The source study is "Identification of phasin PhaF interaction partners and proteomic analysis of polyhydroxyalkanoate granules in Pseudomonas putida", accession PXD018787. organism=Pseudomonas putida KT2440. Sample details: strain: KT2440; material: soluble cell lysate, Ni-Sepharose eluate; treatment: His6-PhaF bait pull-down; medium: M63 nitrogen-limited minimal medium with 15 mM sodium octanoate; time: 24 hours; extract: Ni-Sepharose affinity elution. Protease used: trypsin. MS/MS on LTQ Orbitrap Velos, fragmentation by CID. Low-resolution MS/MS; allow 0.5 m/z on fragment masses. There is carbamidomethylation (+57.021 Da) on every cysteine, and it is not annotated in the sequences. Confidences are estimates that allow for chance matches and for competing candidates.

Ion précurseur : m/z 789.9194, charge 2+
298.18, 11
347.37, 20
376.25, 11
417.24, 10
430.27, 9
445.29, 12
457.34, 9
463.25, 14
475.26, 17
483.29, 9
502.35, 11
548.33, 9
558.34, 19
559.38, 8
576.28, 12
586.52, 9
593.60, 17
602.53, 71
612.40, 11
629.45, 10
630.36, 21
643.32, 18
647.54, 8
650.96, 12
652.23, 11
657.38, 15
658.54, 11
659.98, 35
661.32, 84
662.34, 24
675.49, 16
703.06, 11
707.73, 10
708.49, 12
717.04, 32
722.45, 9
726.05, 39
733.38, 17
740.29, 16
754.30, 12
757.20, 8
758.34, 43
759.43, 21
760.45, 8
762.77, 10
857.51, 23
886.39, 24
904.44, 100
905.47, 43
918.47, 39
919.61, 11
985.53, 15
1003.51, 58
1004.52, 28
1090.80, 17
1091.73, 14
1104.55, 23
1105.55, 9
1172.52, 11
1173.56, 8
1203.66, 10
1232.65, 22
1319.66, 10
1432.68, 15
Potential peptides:
1. LFDSLVKDGEKAEK	secure
Calculated monoisotopic mass: 1577.8301 Da
Mass error: -3.7 ppm
Cleavages seen: 10 of 13
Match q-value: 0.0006
Protein: Polyhydroxyalkanoate granule-associated protein GA2 (PP_5007, Q88D21)
Location: 43-56
Species: Pseudomonas putida
Matched peaks:
298.18, 11 n/a
347.37, 20 n/a
376.25, 11 b3+
417.24, 10 n/a
430.27, 9 n/a
445.29, 12 n/a
457.34, 9 n/a
463.25, 14 b4+
475.26, 17 y4+
483.29, 9 n/a
502.35, 11 y9++
548.33, 9 a5+
558.34, 19 b5-H2O+
559.38, 8 b5-H2O+ isotope
576.28, 12 b5+
586.52, 9 n/a
593.60, 17 n/a
602.53, 71 y11++
612.40, 11 n/a
629.45, 10 n/a
630.36, 21 n/a
643.32, 18 y6-H2O+
647.54, 8 n/a
650.96, 12 n/a
652.23, 11 n/a
657.38, 15 b6-H2O+
658.54, 11 n/a
659.98, 35 y12++
661.32, 84 y6+
662.34, 24 y6+ isotope
675.49, 16 b6+
703.06, 11 n/a
707.73, 10 n/a
708.49, 12 n/a
717.04, 32 b13++
722.45, 9 n/a
726.05, 39 n/a
733.38, 17 y13++
740.29, 16 n/a
754.30, 12 n/a
757.20, 8 n/a
758.34, 43 n/a
759.43, 21 n/a
760.45, 8 n/a
762.77, 10 n/a
857.51, 23 n/a
886.39, 24 n/a
904.44, 100 y8+
905.47, 43 y8+ isotope
918.47, 39 b8+
919.61, 11 b8+ isotope
985.53, 15 y9-H2O+
1003.51, 58 y9+
1004.52, 28 y9+ isotope
1090.80, 17 n/a
1091.73, 14 n/a
1104.55, 23 b10+
1105.55, 9 b10+ isotope
1172.52, 11 n/a
1173.56, 8 n/a
1203.66, 10 y11+
1232.65, 22 b11+
1319.66, 10 n/a
1432.68, 15 b13+